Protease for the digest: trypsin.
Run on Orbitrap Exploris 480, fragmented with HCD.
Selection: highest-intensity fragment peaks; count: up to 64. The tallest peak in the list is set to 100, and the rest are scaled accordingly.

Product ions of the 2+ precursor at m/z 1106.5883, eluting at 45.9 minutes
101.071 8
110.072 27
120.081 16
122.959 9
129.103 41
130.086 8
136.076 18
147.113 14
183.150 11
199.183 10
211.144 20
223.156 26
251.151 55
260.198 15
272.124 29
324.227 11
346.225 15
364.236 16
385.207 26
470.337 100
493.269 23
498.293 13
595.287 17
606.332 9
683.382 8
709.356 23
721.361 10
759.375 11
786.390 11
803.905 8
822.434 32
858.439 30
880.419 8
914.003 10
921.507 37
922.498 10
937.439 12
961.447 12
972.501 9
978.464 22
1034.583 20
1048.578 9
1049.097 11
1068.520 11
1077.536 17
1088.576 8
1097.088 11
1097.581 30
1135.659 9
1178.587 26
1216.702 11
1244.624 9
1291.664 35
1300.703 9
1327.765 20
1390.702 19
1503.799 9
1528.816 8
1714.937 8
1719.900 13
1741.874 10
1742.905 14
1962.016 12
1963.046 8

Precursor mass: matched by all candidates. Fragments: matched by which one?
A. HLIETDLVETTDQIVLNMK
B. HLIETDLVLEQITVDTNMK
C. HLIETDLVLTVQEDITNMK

Best fit: C

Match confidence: 99%
Annotated peaks: 101.071 immonium Q, 110.072 immonium H, 129.103 y1-18, 130.086 y1-17, 147.113 y1, 223.156 a2, 251.151 b2, 346.225 b3-18, 364.236 b3, 493.269 b4, 606.332 y5, 709.356 b6, 721.361 y6, 803.905 b14^2, 822.434 b7, 921.507 b8, 961.447 y8-17, 972.501 y17-18^2, 978.464 y8, 1034.583 b9, 1077.536 y9, 1097.581 p-18^2, 1178.587 y10, 1216.702 b11-18, 1291.664 y11, 1390.702 y12, 1503.799 y13, 1719.900 b15, 1962.016 y17